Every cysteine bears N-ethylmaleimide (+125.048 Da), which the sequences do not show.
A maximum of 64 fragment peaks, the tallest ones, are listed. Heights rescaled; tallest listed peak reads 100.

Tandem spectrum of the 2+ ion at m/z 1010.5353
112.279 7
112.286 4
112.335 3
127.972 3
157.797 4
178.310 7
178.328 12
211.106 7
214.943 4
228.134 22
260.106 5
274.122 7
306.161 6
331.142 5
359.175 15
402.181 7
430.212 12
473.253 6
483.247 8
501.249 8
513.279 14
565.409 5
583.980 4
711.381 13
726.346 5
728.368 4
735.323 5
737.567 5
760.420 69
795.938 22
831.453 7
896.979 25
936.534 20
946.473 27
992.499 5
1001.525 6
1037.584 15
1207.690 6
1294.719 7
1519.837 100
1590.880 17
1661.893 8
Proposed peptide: VQMAAPGASGITPKPTPGPSR
Confidence: confident, 99%
Chemical formula: C87H146N26O27S
Calculated mass: 2019.0571 Da
Backbone bonds with an ion: 11 of 20
Identified fragments: 513.279 y5, 711.381 y7 +PT, 936.534 y9 +PK, 1037.584 y10 +T, 1207.690 y12 +GI, 1294.719 y13 +S, 1519.837 y16 +PGA, 760.420 y16^2+, 1590.880 y17 +A, 795.938 y17^2+, 896.979 y19^2+ +MA, 228.134 b2 +VQ, 359.175 b3 +M, 430.212 b4 +A, 501.249 b5 +A, 1661.893 b18, 831.453 b18^2+, 211.106 b2-NH3, 483.247 b5-H2O, 1001.525 precursor-H2O^2+, 260.106 internal QM, 274.122 internal MAA, 402.181 internal QMAA

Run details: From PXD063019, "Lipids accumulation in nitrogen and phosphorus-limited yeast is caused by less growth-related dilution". The study's record names Yarrowia lipolytica and Rhodotorula toruloides. Recorded for this sample: strain: IFO0880; material: cells; method: label-free data-dependent acquisition, Orbitrap Fusion Lumos. The proteins had been digested by trypsin. Peptide fragmentation: HCD.